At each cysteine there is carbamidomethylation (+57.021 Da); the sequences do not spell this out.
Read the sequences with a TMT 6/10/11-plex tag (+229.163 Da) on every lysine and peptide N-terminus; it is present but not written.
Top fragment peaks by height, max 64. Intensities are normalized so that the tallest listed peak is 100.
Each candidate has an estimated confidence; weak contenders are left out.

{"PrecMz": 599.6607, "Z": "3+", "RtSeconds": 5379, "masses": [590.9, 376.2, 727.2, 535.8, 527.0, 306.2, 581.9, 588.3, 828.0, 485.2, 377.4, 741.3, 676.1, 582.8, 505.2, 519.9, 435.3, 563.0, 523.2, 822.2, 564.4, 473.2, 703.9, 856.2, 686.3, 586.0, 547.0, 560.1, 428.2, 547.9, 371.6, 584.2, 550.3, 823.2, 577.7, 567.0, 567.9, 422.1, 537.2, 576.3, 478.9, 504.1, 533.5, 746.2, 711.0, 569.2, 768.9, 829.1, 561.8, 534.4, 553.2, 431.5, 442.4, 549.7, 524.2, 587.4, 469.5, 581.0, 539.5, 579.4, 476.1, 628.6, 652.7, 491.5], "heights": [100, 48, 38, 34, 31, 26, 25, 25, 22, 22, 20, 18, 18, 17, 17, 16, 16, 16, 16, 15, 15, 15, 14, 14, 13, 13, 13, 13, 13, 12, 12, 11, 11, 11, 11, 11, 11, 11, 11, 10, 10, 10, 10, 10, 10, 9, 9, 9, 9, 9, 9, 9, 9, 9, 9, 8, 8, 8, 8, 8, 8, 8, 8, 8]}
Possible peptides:
1. VVSLLDLTEYEMR (0.99)
Elemental formula: C77[13C]4H134N17[15N]O25S
Theoretical neutral mass: 1795.9593 Da
Bond coverage: 5 of 12
Taxon: Homo sapiens
Measured neutral mass: 1795.960 Da
Order not shown by the fragments: V1-V2, S3-L5, D6-L7, E9-E11, M12-R13
Peak assignments:
306.2: y2 +MR
727.2: y5 +EYE
428.2: b2 +VV
741.3: b5 +SLL
485.2: b7++ +DL
535.8: b8++ +T
527.0: b8-H2O++

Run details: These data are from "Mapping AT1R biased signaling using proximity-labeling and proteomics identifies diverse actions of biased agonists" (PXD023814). The sample derives from Homo sapiens. Proteolysis: trypsin. MS/MS fragmentation: CID. Expect fragment mass errors of up to 0.5 m/z.